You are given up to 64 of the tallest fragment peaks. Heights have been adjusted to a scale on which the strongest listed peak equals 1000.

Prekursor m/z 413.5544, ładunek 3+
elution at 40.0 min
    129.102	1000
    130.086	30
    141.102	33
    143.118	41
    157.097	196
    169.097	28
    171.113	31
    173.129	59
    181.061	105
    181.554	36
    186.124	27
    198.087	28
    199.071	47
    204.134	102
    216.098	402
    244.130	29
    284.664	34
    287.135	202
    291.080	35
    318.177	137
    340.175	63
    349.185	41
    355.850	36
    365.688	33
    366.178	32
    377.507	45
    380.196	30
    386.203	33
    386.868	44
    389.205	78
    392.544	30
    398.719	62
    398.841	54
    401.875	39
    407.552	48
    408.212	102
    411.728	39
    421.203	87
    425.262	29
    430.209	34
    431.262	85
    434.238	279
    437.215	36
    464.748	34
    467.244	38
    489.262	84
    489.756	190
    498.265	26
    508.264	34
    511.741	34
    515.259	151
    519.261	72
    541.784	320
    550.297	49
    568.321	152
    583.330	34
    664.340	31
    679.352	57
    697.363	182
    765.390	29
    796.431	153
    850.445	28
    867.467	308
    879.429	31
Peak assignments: no ion series assigned
First choice: not identified

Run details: Biological source: Mus musculus. Immortalized mouse bone-marrow-derived macrophages were stimulated with hexa-acylated Kdo2-lipid A or tetra-acylated lipid IVa extracellularly, by transfection, or by Pam3CSK4 priming followed by transfection (non-canonical inflammasome stimulation), and profiled by label-free proteomics. These runs are a pilot comparing acyloxyacyl hydrolase (AOAH) knockout and wild-type macrophages under double stimulation with Kdo2-lipid A. Digestion was done with trypsin. Instrument: LTQ Orbitrap Elite, HCD.